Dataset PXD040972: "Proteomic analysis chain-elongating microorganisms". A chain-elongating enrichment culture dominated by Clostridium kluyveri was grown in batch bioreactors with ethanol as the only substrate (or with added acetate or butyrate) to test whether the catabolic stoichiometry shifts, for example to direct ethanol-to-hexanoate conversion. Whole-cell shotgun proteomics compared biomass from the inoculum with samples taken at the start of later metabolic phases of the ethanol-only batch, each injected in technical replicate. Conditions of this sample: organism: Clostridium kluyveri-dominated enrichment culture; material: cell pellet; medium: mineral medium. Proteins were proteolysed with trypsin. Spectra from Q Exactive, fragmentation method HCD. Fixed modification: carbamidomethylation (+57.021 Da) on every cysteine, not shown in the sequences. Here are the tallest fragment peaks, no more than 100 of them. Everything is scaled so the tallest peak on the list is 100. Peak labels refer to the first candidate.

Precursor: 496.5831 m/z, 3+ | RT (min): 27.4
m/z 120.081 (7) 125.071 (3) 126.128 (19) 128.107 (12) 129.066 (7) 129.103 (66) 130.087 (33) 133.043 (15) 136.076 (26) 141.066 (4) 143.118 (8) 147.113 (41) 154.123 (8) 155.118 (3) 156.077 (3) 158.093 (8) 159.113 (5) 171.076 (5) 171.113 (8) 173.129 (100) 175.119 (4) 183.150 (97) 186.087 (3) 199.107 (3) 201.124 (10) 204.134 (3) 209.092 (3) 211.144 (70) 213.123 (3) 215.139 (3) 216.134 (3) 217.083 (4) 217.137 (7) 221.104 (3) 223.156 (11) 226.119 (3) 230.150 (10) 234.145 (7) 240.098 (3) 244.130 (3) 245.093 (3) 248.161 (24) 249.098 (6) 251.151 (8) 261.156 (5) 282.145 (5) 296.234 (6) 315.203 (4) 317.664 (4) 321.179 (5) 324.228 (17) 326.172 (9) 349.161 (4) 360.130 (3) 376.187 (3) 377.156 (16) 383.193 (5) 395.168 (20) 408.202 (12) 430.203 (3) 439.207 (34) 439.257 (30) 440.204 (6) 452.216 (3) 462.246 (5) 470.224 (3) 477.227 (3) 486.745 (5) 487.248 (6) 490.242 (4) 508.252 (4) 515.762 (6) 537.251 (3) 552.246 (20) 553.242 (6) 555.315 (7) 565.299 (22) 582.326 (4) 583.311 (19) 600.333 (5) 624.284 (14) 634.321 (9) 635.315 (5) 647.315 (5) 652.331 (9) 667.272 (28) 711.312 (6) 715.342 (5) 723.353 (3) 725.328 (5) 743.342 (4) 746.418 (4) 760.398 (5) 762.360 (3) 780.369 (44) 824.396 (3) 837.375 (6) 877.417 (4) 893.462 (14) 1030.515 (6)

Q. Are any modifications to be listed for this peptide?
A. No, none to report.

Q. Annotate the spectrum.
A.
147.113 y1
234.145 y2
321.179 y3
537.251 y5
624.284 y6
723.353 y7
780.369 y8
893.462 y9
1030.515 y10
515.762 y10++
201.124 b2
129.103 y1-H2O
130.087 y1-NH3
216.134 y2-H2O
762.360 y8-H2O
635.315 y12-H2O++
173.129 a2
226.119 internal GVS-H2O
244.130 internal GVS
377.156 internal EQH-H2O
395.168 internal EQH
508.252 internal IEQH

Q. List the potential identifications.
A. SIEQHIGVSESSSK (0.99)

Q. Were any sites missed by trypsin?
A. Zero.

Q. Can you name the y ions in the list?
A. y1, y2, y3, y5, y6, y7, y8, y9 and y10.

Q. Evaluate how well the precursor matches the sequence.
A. The mass error is +0.8 ppm, as the calculated m/z is 496.5827.

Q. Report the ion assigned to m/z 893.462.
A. The peak at m/z 893.462 is assigned to y9, which represents the last 9 residues (IGVSESSSK), charge 1+.